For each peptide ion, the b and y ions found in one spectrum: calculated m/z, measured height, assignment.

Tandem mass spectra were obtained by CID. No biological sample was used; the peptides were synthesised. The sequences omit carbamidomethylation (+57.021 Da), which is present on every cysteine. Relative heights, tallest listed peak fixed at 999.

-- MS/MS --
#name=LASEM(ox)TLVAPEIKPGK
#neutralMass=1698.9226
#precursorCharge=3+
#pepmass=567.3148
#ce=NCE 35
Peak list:
1) 938.567   20 "y9"
2) 932.476   40 "b9"
3) 861.439   60 "b8"
4) 839.499   30 "y8"
5) 793.927   180 "y15++"
6) 768.461   210 "y7"
7) 762.370   50 "b7"
8) 758.408   999 "y14++"
9) 714.892   50 "y13++"
10) 671.409   10 "y6"
11) 650.371   60 "y12++"
12) 576.853   20 "y11++"
13) 542.366   40 "y5"
14) 526.329   10 "y10++"
15) 469.787   30 "y9++"
16) 429.282   10 "y4"
17) 420.253   90 "y8++"
18) 384.734   360 "y7++"
19) 301.187   30 "y3"
20) 272.160   10 "b3"
21) 185.128   40 "b2"

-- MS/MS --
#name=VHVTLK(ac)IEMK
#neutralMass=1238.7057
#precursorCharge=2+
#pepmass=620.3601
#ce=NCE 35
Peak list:
1) 1093.607   80 "b9"
2) 1003.586   999 "y8"
3) 962.567   140 "b8"
4) 904.517   679 "y7"
5) 833.524   90 "b7"
6) 803.470   110 "y6"
7) 720.440   70 "b6"
8) 690.385   150 "y5"
9) 570.826   410 "y9++"
10) 550.335   60 "b5"
11) 547.307   20 "b9++"
12) 520.280   80 "y4"
13) 502.296   20 "y8++"
14) 481.787   10 "b8++"
15) 437.251   40 "b4"
16) 417.266   10 "b7++"
17) 407.196   40 "y3"
18) 336.203   320 "b3"
19) 278.153   70 "y2"
20) 237.135   440 "b2"

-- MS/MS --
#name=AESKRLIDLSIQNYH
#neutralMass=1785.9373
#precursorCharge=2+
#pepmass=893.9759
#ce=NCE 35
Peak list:
1) 1631.875   230 "b14"
2) 1468.812   110 "b13"
3) 1371.738   50 "y11"
4) 1354.769   170 "b12"
5) 1226.710   250 "b11"
6) 1215.637   60 "y10"
7) 1113.626   100 "b10"
8) 1102.553   50 "y9"
9) 1026.594   310 "b9"
10) 989.469   200 "y8"
11) 913.510   999 "b8"
12) 874.442   609 "y7"
13) 858.457   50 "y14++"
14) 816.441   490 "b14++"
15) 798.483   340 "b7"
16) 793.936   599 "y13++"
17) 761.358   310 "y6"
18) 750.420   50 "y12++"
19) 734.910   80 "b13++"
20) 686.373   60 "y11++"
21) 685.399   60 "b6"
22) 677.888   50 "b12++"
23) 674.326   100 "y5"
24) 572.315   60 "b5"
25) 561.242   70 "y4"
26) 557.317   10 "b10++"
27) 433.183   90 "y3"
28) 416.214   30 "b4"
29) 319.140   50 "y2"

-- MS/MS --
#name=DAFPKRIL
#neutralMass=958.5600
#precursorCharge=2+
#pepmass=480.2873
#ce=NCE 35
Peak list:
1) 773.503   50 "y6"
2) 715.389   20 "b6"
3) 626.435   999 "y5"
4) 529.382   60 "y4"
5) 431.193   10 "b4"
6) 422.774   539 "y7++"
7) 414.740   60 "b7++"
8) 401.287   130 "y3"
9) 387.255   639 "y6++"
10) 358.198   40 "b6++"
11) 334.140   50 "b3"
12) 313.721   450 "y5++"
13) 265.195   10 "y4++"
14) 245.186   20 "y2"
15) 187.071   70 "b2"

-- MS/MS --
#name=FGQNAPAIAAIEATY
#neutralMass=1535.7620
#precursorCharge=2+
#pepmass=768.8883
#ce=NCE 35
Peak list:
1) 1355.695   26 "b14"
2) 1254.648   179 "b13"
3) 1204.621   26 "y12"
4) 1183.611   167 "b12"
5) 1090.578   90 "y11"
6) 1054.568   512 "b11"
7) 1019.541   923 "y10"
8) 941.484   320 "b10"
9) 922.488   26 "y9"
10) 870.447   487 "b9"
11) 851.451   115 "y8"
12) 799.410   973 "b8"
13) 738.367   999 "y7"
14) 686.326   115 "b7"
15) 667.330   397 "y6"
16) 615.289   26 "b6"
17) 596.293   218 "y5"
18) 518.236   576 "b5"
19) 483.209   205 "y4"
20) 447.199   90 "b4"
21) 354.166   38 "y3"
22) 333.156   64 "b3"
23) 283.129   103 "y2"

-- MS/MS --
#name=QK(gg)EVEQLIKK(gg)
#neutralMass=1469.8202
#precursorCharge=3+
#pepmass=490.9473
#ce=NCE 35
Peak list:
1) 1082.584   10 "b8"
2) 969.500   30 "b7"
3) 856.416   60 "b6"
4) 743.477   160 "y5"
5) 728.357   160 "b5"
6) 671.888   50 "y9++"
7) 615.419   599 "y4"
8) 605.843   60 "b9++"
9) 599.315   60 "b4"
10) 550.819   60 "y8++"
11) 541.796   120 "b8++"
12) 502.335   999 "y3"
13) 500.246   20 "b3"
14) 485.254   450 "b7++"
15) 436.764   50 "y6++"
16) 428.712   340 "b6++"
17) 389.251   360 "y2"
18) 372.242   250 "y5++"
19) 371.204   40 "b2"
20) 364.682   210 "b5++"
21) 308.213   170 "y4++"
22) 300.161   10 "b4++"
23) 261.156   220 "y1"
24) 251.671   50 "y3++"
25) 250.627   10 "b3++"

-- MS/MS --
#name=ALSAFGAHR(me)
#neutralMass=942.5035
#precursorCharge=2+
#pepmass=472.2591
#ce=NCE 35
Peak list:
1) 759.390   549 "y7"
2) 755.383   80 "b8"
3) 672.358   200 "y6"
4) 618.325   10 "b7"
5) 601.320   629 "y5"
6) 547.287   20 "b6"
7) 490.266   70 "b5"
8) 454.252   849 "y4"
9) 436.741   110 "y8++"
10) 397.231   90 "y3"
11) 380.198   999 "y7++"
12) 378.195   10 "b8++"
13) 343.198   60 "b4"
14) 336.682   130 "y6++"
15) 326.194   130 "y2"
16) 301.164   180 "y5++"
17) 272.160   90 "b3"
18) 227.630   20 "y4++"
19) 189.135   100 "y1"
20) 185.128   160 "b2"

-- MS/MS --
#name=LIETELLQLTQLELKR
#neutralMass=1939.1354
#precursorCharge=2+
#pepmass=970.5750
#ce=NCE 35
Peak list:
1) 1766.031   10 "b15"
2) 1713.974   40 "y14"
3) 1637.936   30 "b14"
4) 1584.932   40 "y13"
5) 1524.852   40 "b13"
6) 1483.884   70 "y12"
7) 1395.809   110 "b12"
8) 1354.842   330 "y11"
9) 1282.725   40 "b11"
10) 1241.758   669 "y10"
11) 1154.667   100 "b10"
12) 1128.674   899 "y9"
13) 1053.619   190 "b9"
14) 1000.615   849 "y8"
15) 940.535   380 "b8"
16) 914.033   210 "y15++"
17) 887.531   999 "y7"
18) 857.491   440 "y14++"
19) 812.476   220 "b7"
20) 792.970   200 "y13++"
21) 786.483   380 "y6"
22) 742.446   90 "y12++"
23) 699.392   370 "b6"
24) 677.924   80 "y11++"
25) 658.425   280 "y5"
26) 621.382   60 "y10++"
27) 586.308   190 "b5"
28) 564.840   20 "y9++"
29) 545.341   280 "y4"
30) 500.811   30 "y8++"
31) 457.266   80 "b4"
32) 416.298   230 "y3"
33) 356.218   60 "b3"
34) 303.214   30 "y2"

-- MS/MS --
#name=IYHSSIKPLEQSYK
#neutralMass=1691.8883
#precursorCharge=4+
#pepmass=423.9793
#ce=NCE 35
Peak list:
1) 864.446   10 "y7"
2) 701.362   10 "b6"
3) 692.367   10 "b12++"
4) 648.851   20 "b11++"
5) 640.348   80 "y11++"
6) 596.832   30 "y10++"
7) 588.278   20 "b5"
8) 584.822   90 "b10++"
9) 553.316   30 "y9++"
10) 527.275   999 "y13+++"
11) 525.267   60 "y4"
12) 520.300   30 "b9++"
13) 516.268   80 "b13+++"
14) 496.774   20 "y8++"
15) 472.921   50 "y12+++"
16) 432.727   50 "y7++"
17) 415.232   440 "b7++"
18) 414.214   30 "b3"
19) 398.224   20 "y10+++"
20) 397.208   90 "y3"
21) 390.217   70 "b10+++"
22) 384.200   20 "y6++"
23) 310.176   10 "y2"

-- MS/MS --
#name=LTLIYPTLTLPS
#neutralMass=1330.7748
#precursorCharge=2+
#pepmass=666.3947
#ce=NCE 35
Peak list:
1) 1129.687   909 "b10"
2) 1117.650   10 "y10"
3) 1016.603   170 "b9"
4) 1004.566   30 "y9"
5) 915.555   120 "b8"
6) 891.482   470 "y8"
7) 802.471   50 "b7"
8) 728.419   999 "y7"
9) 701.423   20 "b6"
10) 631.366   30 "y6"
11) 604.370   659 "b5"
12) 530.318   50 "y5"
13) 441.307   190 "b4"
14) 417.234   40 "y4"
15) 328.223   50 "b3"
16) 316.187   90 "y3"
17) 203.103   280 "y2"

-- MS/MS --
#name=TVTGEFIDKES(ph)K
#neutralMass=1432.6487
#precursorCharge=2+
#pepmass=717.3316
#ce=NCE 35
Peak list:
1) 1287.550   80 "b11"
2) 1233.540   350 "y10"
3) 1132.492   130 "y9"
4) 1120.552   240 "b10"
5) 1075.471   60 "y8"
6) 991.509   120 "b9"
7) 946.428   320 "y7"
8) 863.415   779 "b8"
9) 799.360   200 "y6"
10) 748.388   90 "b7"
11) 686.276   579 "y5"
12) 666.808   90 "y11++"
13) 644.279   90 "b11++"
14) 635.304   210 "b6"
15) 617.274   999 "y10++"
16) 571.249   999 "y4"
17) 566.750   70 "y9++"
18) 560.780   190 "b10++"
19) 538.239   120 "y8++"
20) 496.258   50 "b9++"
21) 488.235   240 "b5"
22) 473.718   909 "y7++"
23) 443.154   150 "y3"
24) 400.184   90 "y6++"
25) 359.193   370 "b4"
26) 314.111   240 "y2"
27) 302.171   150 "b3"

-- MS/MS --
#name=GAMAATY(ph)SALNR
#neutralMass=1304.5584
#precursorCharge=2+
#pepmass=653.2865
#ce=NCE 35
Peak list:
1) 1177.507   20 "y10"
2) 1131.454   190 "b11"
3) 1046.467   170 "y9"
4) 1017.411   490 "b10"
5) 975.430   589 "y8"
6) 904.392   999 "y7"
7) 833.290   150 "b8"
8) 803.345   460 "y6"
9) 746.258   170 "b7"
10) 624.776   80 "y11++"
11) 589.257   370 "y10++"
12) 560.315   420 "y5"
13) 523.737   120 "y9++"
14) 503.228   170 "b6"
15) 488.218   60 "y8++"
16) 473.283   180 "y4"
17) 402.246   559 "y3"
18) 331.143   180 "b4"
19) 289.162   320 "y2"
20) 260.106   70 "b3"

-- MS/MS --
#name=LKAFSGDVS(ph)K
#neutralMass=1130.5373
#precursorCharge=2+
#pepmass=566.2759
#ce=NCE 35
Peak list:
1) 985.439   50 "b9"
2) 890.366   999 "y8"
3) 819.328   250 "y7"
4) 818.441   160 "b8"
5) 719.372   809 "b7"
6) 672.260   260 "y6"
7) 604.345   30 "b6"
8) 585.228   130 "y5"
9) 547.324   180 "b5"
10) 528.207   50 "y4"
11) 509.734   120 "y9++"
12) 493.223   20 "b9++"
13) 460.292   420 "b4"
14) 445.686   10 "y8++"
15) 413.180   130 "y3"
16) 409.724   30 "b8++"
17) 314.111   150 "y2"
18) 313.223   170 "b3"
19) 242.186   889 "b2"